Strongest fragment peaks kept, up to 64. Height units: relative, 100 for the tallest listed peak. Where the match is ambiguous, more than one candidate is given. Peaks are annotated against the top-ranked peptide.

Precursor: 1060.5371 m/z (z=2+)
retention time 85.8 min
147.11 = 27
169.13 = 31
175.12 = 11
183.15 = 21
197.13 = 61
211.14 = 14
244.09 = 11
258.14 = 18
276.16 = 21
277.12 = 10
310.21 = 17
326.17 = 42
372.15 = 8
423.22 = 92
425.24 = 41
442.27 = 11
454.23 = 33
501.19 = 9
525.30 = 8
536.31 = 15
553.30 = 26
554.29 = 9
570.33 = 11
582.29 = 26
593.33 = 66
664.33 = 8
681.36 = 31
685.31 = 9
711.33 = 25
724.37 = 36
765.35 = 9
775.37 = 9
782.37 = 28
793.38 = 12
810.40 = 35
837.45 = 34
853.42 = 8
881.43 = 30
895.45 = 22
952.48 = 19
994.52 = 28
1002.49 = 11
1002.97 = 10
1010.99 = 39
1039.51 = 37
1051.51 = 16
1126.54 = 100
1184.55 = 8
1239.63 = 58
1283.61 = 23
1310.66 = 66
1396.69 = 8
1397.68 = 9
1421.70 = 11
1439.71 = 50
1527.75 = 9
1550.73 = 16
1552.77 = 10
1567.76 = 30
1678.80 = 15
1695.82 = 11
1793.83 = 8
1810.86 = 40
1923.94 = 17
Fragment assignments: 147.11 y1 | 276.16 y2 | 423.22 y3 | 536.31 y4 | 593.33 y5 | 724.37 y6 | 837.45 y7 | 952.48 y8 | 1039.51 y9 | 1126.54 y10 | 1239.63 y11 | 1310.66 y12 | 1439.71 y13 | 1567.76 y14 | 1695.82 y15 | 1810.86 y16 | 1923.94 y17 | 1010.99 y18 2+ | 197.13 b2 | 310.21 b3 | 425.24 b4 | 553.30 b5 | 681.36 b6 | 810.40 b7 | 881.43 b8 | 994.52 b9 | 1283.61 b12 | 1396.69 b13 | 258.14 y2-H2O | 1421.70 y13-H2O | 1550.73 y14-NH3 | 1678.80 y15-NH3 | 1793.83 y16-NH3 | 1002.49 y18-NH3 2+ | 664.33 b6-NH3 | 793.38 b7-NH3 | 169.13 a2 | 525.30 a5 | 1051.51 precursor-H2O 2+ | 183.15 internal PI-CO | 211.14 internal PI | 244.09 internal DQ | 277.12 internal FE | 326.17 internal PID | 372.15 internal DQQ | 454.23 internal PIDQ | 501.19 internal DQQE | 582.29 internal PIDQQ | 711.33 internal PIDQQE
Sequence: VPIDQQEALSSDLMGIFEK - confident
Modified residues: none | Chemical formula: C93H150N22O32S | Theoretical neutral mass: 2119.0507 Da | Error: +4.2 ppm | Precursor neutral mass: 2119.060 Da

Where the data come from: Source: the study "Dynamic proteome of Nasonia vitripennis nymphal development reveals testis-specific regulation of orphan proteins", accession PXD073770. Species: Nasonia vitripennis. Digest: trypsin. Spectra were acquired on Q Exactive HF.